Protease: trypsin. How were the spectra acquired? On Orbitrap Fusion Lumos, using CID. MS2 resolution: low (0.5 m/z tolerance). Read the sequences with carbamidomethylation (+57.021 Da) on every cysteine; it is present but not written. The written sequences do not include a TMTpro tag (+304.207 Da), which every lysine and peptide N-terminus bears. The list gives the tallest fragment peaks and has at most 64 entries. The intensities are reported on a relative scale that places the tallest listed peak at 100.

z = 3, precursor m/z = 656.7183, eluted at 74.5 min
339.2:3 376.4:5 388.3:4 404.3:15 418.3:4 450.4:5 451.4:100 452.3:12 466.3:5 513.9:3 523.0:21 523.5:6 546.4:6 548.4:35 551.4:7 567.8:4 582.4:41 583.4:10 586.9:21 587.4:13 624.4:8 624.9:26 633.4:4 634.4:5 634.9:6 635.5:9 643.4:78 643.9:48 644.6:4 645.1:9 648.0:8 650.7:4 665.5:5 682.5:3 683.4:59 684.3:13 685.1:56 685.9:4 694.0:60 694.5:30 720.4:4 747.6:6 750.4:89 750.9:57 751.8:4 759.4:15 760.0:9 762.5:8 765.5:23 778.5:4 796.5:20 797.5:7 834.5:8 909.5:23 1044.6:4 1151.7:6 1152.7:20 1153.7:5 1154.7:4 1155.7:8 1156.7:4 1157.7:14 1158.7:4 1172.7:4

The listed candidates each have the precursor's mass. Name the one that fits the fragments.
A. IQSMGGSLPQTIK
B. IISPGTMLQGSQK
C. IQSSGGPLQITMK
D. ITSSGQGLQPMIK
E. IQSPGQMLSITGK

The answer is C, IQSSGGPLQITMK.

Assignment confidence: 99%
Matched peaks: 451.4 = y1+ | 582.4 = y2+ | 683.4 = y3+ | 796.5 = y4+ | 567.8 = y7++ | 624.9 = y9++ | 418.3 = b1+ | 546.4 = b2+ | 633.4 = b3+ | 720.4 = b4+ | 834.5 = b6+ | 466.3 = b7++ | 1044.6 = b8+ | 523.0 = b8++ | 1172.7 = b9+ | 586.9 = b9++ | 643.4 = b10++ | 694.0 = b11++ | 665.5 = y3-H2O+ | 778.5 = y4-H2O+ | 685.1 = b11-H2O++ | 750.4 = b12-H2O++ | 759.4 = b12++ or b5-H2O+ | 452.3 = y1+ isotope | 583.4 = y2+ isotope | 684.3 = y3+ isotope | 797.5 = y4+ isotope